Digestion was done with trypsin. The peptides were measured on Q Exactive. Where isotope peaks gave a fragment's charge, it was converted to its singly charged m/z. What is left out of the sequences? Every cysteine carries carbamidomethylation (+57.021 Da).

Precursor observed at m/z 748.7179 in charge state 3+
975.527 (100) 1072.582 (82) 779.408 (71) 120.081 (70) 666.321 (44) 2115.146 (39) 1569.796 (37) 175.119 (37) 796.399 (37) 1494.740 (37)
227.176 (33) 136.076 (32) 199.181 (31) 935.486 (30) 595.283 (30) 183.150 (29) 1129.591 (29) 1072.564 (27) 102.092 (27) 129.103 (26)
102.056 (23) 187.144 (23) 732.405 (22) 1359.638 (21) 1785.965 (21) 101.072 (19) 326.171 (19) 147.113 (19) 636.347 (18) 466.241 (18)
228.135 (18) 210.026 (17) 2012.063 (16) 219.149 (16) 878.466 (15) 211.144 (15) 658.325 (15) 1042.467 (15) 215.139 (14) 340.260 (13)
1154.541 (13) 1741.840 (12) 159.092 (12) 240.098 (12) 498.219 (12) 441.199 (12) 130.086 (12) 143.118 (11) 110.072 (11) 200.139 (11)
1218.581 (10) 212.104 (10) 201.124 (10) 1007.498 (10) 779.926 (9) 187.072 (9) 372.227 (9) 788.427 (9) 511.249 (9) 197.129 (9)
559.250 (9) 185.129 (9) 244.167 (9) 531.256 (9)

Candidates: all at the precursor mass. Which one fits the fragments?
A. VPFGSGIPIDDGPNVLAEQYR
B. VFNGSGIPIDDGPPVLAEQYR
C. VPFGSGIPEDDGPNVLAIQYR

B, namely VFNGSGIPIDDGPPVLAEQYR.

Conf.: near certain
Peaks accounted for: 101.072 imm Q | 102.056 imm E | 120.081 imm F | 136.076 imm Y | 175.119 y1 | 183.150 int(IP-28) | 185.129 int(LA) | 197.129 int(PV) | 211.144 int(IP) | 219.149 a2 | 326.171 int(PID) | 441.199 int(PIDD) | 466.241 y3 | 498.219 int(PIDDG) | 595.283 y4 | 658.325 b7-17 | 666.321 y5 | 779.408 y6 | 878.466 y7 | 975.527 y8 | 1072.582 y9 | 1129.591 y10 | 1154.541 b12-18 | 1359.638 y12 | 1569.796 y14